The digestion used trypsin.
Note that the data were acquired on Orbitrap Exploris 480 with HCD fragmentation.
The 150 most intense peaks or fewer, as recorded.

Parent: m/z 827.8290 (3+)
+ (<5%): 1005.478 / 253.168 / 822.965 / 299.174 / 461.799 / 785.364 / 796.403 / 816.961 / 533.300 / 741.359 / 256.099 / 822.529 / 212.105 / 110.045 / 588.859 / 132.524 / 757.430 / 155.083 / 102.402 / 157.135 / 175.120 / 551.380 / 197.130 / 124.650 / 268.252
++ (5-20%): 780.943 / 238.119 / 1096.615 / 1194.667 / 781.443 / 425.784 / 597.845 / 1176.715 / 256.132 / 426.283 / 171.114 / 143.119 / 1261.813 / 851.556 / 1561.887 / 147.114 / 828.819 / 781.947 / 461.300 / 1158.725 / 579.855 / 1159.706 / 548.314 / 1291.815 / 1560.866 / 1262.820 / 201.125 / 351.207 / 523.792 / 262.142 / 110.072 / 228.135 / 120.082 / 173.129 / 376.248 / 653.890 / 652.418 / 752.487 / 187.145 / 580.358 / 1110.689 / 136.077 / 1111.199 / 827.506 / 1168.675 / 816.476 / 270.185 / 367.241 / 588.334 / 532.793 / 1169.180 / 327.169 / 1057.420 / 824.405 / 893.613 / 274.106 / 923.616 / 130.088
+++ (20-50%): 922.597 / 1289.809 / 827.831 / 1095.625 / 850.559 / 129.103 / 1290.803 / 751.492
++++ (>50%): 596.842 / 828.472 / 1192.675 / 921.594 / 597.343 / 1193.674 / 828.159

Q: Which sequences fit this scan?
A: LRPALTVVAPGTLPPQIRPIEDK, 99%

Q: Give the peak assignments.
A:
596.84,y10++
1192.68,y10
921.59,b9
597.34,y10++ 13C
1193.67,y10 13C
828.16,p+++ 13C
922.60,b9 13C
1289.81,b13
827.83,p+++
1095.63,y9
850.56,b8
129.10,y1-H2O
1290.80,b13 13C
751.49,b7
780.94,y14++
238.12,int. PGT-H2O
781.44,y14++ 13C
425.78,b8++
597.85,y10++ 13C2
1176.72,b12
256.13,int. PGT
426.28,b8++ 13C
171.11,int. VA
143.12,int. VA-CO
1261.81,a13
851.56,b8 13C
147.11,y1
781.95,y14++ 13C2
461.30,b9++
1158.73,b12-H2O
579.86,b12-H2O++
1159.71,b12-NH3
548.31,y9++
1291.82,b13 13C2
1560.87,y14
1262.82,a13 13C
201.13,int. TV
262.14,y2
173.13,int. TV-CO
376.25,b7++
652.42,b6
580.36,b12-H2O++ 13C
1110.69,b21++
1111.20,b21++ 13C
816.48,y15++
270.19,int. VVA
367.24,b3
588.33,y10-NH3++
327.17,int. APGT
130.09,y1-NH3
253.17,b2-NH3
461.80,b9++ 13C
588.86,b12++
757.43,y6
155.08,int. PG
175.12,b3-H2O++

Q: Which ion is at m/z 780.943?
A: That's y14++ at m/z 780.943, in other words the last 14 residues (PGTLPPQIRPIEDK), charge 2+.